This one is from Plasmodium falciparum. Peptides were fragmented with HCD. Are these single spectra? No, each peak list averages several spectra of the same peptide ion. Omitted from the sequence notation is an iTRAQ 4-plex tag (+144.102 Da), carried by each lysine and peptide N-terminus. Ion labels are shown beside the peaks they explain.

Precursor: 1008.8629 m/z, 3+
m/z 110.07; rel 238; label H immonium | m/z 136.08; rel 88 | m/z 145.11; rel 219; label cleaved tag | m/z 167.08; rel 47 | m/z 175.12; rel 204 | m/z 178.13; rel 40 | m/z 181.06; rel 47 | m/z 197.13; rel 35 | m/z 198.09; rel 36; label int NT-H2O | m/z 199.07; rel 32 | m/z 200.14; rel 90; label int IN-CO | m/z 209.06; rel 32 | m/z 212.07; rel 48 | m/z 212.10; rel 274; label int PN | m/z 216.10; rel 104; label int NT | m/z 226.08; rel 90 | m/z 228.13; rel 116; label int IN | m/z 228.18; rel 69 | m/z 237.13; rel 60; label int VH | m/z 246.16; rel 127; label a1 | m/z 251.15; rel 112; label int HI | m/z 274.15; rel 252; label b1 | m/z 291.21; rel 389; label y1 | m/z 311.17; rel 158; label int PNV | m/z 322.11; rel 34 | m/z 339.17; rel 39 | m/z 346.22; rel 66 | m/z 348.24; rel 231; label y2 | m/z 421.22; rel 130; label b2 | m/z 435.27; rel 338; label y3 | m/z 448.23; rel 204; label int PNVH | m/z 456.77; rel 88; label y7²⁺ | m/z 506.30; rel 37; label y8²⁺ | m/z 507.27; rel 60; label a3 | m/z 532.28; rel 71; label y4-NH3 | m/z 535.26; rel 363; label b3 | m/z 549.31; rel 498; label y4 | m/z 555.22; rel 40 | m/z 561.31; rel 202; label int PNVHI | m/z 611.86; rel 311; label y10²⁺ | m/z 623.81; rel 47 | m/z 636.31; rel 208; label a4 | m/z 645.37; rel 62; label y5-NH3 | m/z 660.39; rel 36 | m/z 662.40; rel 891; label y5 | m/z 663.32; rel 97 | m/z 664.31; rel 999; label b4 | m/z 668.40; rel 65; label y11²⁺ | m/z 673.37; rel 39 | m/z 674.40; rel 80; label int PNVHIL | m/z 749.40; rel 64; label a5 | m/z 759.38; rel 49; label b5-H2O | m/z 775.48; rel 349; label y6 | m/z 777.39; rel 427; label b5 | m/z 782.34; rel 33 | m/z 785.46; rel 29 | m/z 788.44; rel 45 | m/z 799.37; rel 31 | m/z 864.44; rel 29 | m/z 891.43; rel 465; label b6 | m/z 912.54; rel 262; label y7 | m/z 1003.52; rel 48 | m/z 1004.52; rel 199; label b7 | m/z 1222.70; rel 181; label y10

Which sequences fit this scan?
EFNEININQNNTNLPNVHILNSGK
Posterior probability: 0.99

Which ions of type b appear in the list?
b1, b2, b3, b4, b5, b6 and b7.

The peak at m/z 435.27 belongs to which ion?
The identity of the m/z 435.27 peak is y3: the last 3 residues (SGK), charge 1+.